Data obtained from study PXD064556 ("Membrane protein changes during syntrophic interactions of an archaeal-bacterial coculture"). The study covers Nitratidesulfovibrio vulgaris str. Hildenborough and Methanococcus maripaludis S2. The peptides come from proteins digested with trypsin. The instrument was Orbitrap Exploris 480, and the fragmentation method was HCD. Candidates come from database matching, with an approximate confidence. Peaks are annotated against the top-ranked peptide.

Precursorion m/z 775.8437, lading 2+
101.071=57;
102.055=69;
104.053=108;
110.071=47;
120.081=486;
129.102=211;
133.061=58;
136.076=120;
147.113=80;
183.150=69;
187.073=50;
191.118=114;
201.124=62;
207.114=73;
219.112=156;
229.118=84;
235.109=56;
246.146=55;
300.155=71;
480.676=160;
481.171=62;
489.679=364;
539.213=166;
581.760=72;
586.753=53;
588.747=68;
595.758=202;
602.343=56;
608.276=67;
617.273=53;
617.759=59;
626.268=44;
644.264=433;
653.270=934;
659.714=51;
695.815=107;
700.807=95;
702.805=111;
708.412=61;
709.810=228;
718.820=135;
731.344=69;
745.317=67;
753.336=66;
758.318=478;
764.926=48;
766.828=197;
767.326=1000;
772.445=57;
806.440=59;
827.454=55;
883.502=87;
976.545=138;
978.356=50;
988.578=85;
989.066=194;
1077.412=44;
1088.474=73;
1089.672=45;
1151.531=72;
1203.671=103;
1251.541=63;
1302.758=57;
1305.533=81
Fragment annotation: 102.06 a1, 120.08 immonium F, 133.06 y1, 136.08 immonium Y, 187.07 b2, 229.12 y2-NH3, 246.15 y2, 300.16 b3, 481.17 D[+37.9559]VLD internal, 766.83 precursor-H2O²⁺, 767.33 precursor-NH3²⁺, 978.36 b8, 1077.41 b9, 1088.47 y9, 1251.54 y10, 1305.53 b11
Best candidate: EGIYNTFDVLDLN, carrying a potassium ion in place of a proton (+37.956 Da) at an undetermined site
ID confidence: more likely than not, 65%
Also possible: none close